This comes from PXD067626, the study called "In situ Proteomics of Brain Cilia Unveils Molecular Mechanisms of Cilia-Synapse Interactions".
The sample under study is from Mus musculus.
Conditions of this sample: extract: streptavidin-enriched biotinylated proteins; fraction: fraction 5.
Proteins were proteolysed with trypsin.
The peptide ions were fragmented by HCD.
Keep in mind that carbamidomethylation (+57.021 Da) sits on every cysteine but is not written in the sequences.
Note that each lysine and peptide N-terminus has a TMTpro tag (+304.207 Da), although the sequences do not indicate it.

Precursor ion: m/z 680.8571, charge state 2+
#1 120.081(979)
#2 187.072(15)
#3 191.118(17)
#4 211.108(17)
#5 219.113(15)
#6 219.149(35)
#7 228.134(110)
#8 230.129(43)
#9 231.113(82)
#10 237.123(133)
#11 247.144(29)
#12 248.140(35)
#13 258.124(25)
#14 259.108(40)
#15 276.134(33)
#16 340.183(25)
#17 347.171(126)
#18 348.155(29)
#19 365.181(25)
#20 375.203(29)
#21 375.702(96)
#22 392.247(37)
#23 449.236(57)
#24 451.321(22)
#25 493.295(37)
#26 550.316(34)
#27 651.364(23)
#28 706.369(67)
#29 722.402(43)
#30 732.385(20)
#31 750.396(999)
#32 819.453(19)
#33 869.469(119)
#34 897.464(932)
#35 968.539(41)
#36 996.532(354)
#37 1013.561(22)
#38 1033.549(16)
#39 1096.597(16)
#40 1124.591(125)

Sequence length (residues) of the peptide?
The peptide has 10 residues.

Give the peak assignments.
[(237.12, "y2"), (365.18, "y3"), (392.25, "b1"), (493.30, "b2"), (550.32, "b3"), (750.40, "b5"), (897.46, "b6"), (996.53, "b7"), (1124.59, "b8"), (219.11, "y2-H2O"), (347.17, "y3-H2O"), (348.16, "y3-NH3"), (732.39, "b5-H2O"), (722.40, "a5"), (869.47, "a6"), (968.54, "a7"), (1096.60, "a8"), (187.07, "int GE"), (219.15, "int FV-CO"), (228.13, "int VQ"), (247.14, "int FV"), (248.14, "int QF-CO"), (276.13, "int QF"), (375.20, "int FVQ"), (120.08, "imm. F")]

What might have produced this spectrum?
1. STGEAFVQFA, 99%

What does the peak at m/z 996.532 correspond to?
That's b7 at m/z 996.532, in other words the first 7 residues (STGEAFV), charge 1+.

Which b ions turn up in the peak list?
b1, b2, b3, b5, b6, b7 and b8.

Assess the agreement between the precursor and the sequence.
Theory gives m/z 680.8570; the error is then +0.1 ppm.